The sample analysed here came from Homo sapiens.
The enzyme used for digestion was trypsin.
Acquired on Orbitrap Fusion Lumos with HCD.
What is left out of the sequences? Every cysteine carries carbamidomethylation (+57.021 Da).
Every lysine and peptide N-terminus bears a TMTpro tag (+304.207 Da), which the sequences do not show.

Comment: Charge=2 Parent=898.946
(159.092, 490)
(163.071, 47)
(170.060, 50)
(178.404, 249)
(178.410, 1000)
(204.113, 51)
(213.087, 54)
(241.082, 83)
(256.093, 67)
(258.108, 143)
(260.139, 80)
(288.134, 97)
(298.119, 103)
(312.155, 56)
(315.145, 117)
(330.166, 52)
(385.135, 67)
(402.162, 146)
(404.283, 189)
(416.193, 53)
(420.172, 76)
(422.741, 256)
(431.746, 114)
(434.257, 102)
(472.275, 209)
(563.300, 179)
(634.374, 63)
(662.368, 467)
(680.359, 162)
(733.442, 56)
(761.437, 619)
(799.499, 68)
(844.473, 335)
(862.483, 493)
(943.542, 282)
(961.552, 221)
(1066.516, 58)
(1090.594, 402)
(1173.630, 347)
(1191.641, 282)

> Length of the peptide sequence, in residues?
Number of residues: 13.

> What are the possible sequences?
EEVVTVETWQEGS (confident, 99%)

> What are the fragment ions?
159.092  imm W
163.071  y(2)
258.108  internal QE
260.139  internal TW-CO
288.134  internal TW
312.155  internal TVE-H2O
315.145  internal WQ
330.166  internal TVE
402.162  y(4)-H2O
416.193  internal TWQ
420.172  y(4)
434.257  b(1)
563.300  b(2)
634.374  a(3)
662.368  b(3)
733.442  a(4)
761.437  b(4)
844.473  b(5)-H2O
862.483  b(5)
943.542  b(6)-H2O
961.552  b(6)
1090.594  b(7)
1173.630  b(8)-H2O
1191.641  b(8)

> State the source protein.
Glutathione S-transferase P (GSTP1, P09211), residues 31 to 43.

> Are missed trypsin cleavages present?
No missed cleavages.

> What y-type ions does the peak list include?
y2 and y4.

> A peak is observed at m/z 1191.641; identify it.
The peak at m/z 1191.641 comes from b(8), that is, the first 8 residues (EEVVTVET), charge 1+.